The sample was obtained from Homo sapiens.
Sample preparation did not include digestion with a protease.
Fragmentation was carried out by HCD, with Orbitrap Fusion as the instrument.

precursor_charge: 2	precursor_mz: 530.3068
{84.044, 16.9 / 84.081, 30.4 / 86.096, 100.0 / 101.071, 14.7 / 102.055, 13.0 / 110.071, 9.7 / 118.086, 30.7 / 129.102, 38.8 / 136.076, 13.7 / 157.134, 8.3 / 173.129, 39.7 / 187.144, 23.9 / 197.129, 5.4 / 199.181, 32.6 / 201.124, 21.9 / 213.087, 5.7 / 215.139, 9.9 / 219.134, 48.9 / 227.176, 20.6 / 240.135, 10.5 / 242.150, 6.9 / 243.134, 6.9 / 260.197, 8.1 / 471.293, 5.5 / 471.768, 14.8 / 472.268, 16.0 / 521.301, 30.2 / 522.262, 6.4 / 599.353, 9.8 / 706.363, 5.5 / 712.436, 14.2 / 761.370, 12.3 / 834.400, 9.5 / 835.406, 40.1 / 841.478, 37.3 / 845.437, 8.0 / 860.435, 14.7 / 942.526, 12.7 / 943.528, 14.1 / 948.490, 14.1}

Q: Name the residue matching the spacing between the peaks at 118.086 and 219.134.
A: Difference 101.048, in line with threonine (T) (residue mass 101.048).

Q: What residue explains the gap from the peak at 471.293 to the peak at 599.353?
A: The gap equals 128.060 and corresponds to glutamine (Q), which has a residue mass of 128.059.

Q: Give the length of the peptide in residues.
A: Its length is 9 residues.

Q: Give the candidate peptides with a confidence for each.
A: KTIQQLETV
Certainty: firm
Runners-up: none close

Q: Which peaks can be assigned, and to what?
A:
  84.044 Imm-E-H2O
  84.081 Imm-K-NH3
  86.096 Imm-L/I
  101.071 Imm-Q
  102.055 Imm-E
  118.086 y(1)
  187.144 internal TI-CO
  197.129 internal TI-H2O
  201.124 y(2)-H2O
  215.139 internal TI
  219.134 y(2)
  242.150 internal IQ
  243.134 internal LE
  471.293 b(4)
  471.768 b(8)²⁺
  472.268 b(8)²⁺ isotope
  521.301 parent-H2O²⁺
  599.353 b(5)
  712.436 b(6)
  841.478 b(7)
  942.526 b(8)
  943.528 b(8) isotope

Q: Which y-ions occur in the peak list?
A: y1 and y2.

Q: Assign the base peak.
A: That's Imm-L/I at m/z 86.096, in other words the immonium ion of leucine or isoleucine.

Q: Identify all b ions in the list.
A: b4, b5, b6, b7 and b8.

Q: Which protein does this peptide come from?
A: HEAT repeat-containing protein 1 (HEATR1, Q9H583), residues 2127 to 2135.